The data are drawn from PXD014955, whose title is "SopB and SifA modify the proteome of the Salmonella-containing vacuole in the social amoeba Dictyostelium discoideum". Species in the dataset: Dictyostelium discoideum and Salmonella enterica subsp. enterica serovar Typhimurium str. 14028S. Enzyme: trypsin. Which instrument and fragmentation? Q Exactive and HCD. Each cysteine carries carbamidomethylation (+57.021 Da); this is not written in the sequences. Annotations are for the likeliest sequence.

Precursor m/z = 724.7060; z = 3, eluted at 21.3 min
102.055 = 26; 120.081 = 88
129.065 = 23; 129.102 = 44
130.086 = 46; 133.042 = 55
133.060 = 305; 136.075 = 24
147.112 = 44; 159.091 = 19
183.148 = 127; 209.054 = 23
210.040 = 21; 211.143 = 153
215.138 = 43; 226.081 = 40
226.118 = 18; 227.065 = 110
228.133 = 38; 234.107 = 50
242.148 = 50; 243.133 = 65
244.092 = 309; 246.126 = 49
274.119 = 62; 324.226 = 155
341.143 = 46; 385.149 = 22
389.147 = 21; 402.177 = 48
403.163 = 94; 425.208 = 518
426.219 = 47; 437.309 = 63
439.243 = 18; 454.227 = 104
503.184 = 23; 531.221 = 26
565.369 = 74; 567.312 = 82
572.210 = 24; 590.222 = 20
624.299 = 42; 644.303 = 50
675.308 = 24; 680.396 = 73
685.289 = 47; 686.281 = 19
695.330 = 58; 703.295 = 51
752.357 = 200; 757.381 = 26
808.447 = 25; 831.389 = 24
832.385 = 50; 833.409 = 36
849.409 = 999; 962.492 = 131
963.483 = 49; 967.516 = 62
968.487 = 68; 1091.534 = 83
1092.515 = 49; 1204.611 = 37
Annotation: 849.409 is y8 | 425.208 is y8^2+ | 244.092 is b2 | 752.357 is y7 | 324.226 is PII internal | 211.143 is PI internal | 962.492 is y9 | 183.148 is PI-CO internal | 227.065 is b2-NH3 | 454.227 is b4 | 403.163 is CLE internal | 1091.534 is y10 | 567.312 is b5 | 565.369 is PIILQ internal | 680.396 is b6 | 968.487 is b8 | 243.133 is LE internal | 437.309 is PIIL internal | 274.119 is CL internal | 695.330 is y6 | 133.042 is Imm-C(cam) | 242.148 is LQ internal | 832.385 is y8-NH3 | 246.126 is CL-CO internal | 402.177 is LQC internal | 130.086 is y1-NH3 | 341.143 is b3 | 147.112 is y1 | 129.102 is y1-H2O | 215.138 is LE-CO internal | 624.299 is y5 | 226.081 is b2-H2O | 1204.611 is y11 | 531.221 is QCLE internal | 102.055 is Imm-E | 808.447 is b7 | 129.065 is GA internal | 385.149 is CLE-H2O internal | 389.147 is PGAM(+31.99) internal | 590.222 is PGAM(+31.99)NS internal | 226.118 is QP internal
Proposed peptide: DQPIILQCLELPGAM(+31.99)NSLK
Certainty: 85%
Not ruled out: none
Modifications: dioxidation on M15 | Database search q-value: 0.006 | Protein: Probable malate dehydrogenase 2, mitochondrial (mdhB, Q54D04) | Residues: 53-71 | Observed mass: 2171.096 Da